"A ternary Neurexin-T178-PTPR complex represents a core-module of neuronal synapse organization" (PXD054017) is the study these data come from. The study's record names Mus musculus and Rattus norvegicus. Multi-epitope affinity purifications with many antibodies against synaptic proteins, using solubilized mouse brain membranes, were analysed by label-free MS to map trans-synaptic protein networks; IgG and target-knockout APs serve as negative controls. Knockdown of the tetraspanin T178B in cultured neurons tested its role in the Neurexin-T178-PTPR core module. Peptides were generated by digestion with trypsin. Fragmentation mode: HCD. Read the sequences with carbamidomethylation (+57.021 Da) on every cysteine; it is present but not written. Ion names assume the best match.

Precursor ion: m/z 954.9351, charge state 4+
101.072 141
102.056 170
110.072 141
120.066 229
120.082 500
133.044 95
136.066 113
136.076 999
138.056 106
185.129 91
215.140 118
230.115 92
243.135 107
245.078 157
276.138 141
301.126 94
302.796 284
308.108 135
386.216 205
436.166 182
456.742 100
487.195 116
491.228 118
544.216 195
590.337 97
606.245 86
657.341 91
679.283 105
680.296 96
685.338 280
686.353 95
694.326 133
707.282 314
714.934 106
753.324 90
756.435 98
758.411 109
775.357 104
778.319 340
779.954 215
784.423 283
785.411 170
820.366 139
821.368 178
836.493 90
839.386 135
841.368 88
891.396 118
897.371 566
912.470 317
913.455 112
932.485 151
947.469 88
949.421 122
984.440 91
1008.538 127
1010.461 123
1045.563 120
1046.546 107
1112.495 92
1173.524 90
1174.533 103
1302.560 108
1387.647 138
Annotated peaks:
ion	m/z
y1+	120.066
y4+	491.228
y5+	606.245
y6+	753.324
y8+	897.371
y9+	1010.461
y10+	1173.524
y11+	1302.560
b2+	230.115
b3+	386.216
b6+	685.338
b7+	784.423
b8+	912.470
b8++	456.742
b13++	775.357
b14++	839.386
y1-H2O+	102.056
int. AL	185.129
int. LE-CO	215.140
int. LE	243.135
int. ED	245.078
int. FC	308.108
int. QFC	436.166
int. SFDH	487.195
immonium Q	101.072
immonium H	110.072
immonium F	120.082
immonium C(cam)	133.044
immonium Y	136.076
y10+ isotope	1174.533
Match: TQRPAMVQTEDEYQFCFQAALEYLGSFDHYAT (90%)
Elemental formula: C170H242N42O55S2 | Theoretical neutral mass: 3815.6872 Da | Mass error: +6.3 ppm | Share of listed intensity explained: 56% | Cleavages seen: 15 of 31 | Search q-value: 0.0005 | Observed mass: 3815.711 Da